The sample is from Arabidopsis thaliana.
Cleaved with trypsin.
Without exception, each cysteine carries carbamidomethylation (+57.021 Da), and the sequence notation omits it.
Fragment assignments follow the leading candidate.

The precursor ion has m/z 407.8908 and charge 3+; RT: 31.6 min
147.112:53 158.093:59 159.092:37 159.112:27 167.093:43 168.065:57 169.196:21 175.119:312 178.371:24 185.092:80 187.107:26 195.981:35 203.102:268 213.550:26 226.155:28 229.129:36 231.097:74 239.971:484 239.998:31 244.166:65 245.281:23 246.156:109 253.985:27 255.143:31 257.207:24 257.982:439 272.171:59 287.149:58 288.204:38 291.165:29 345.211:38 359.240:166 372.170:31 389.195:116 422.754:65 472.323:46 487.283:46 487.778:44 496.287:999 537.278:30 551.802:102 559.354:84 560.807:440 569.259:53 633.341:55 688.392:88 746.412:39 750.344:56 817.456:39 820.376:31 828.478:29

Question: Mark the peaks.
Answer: y1 at 175.119 | y2 at 246.156 | y3 at 359.240 | y4 at 472.323 | y5 at 559.354 | y6 at 688.392 | y7++ at 422.754 | y8++ at 496.287 | y9++ at 560.807 | b2 at 231.097 | b6 at 750.344 | y1-NH3 at 158.093 | y2-NH3 at 229.129 | y8-H2O++ at 487.283 | y8-NH3++ at 487.778 | y9-H2O++ at 551.802 | a2 at 203.102

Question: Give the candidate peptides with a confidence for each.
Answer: TEFRESLLAR - very high, 99%

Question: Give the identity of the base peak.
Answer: The signal at m/z 496.287 corresponds to y8++, namely the last 8 residues (FRESLLAR), charge 2+.

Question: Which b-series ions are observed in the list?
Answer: b2 and b6.

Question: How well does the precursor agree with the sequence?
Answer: Theory gives m/z 407.8911; the error is then -0.6 ppm.

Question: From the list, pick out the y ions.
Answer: y1, y2, y3, y4, y5, y6, y7, y8 and y9.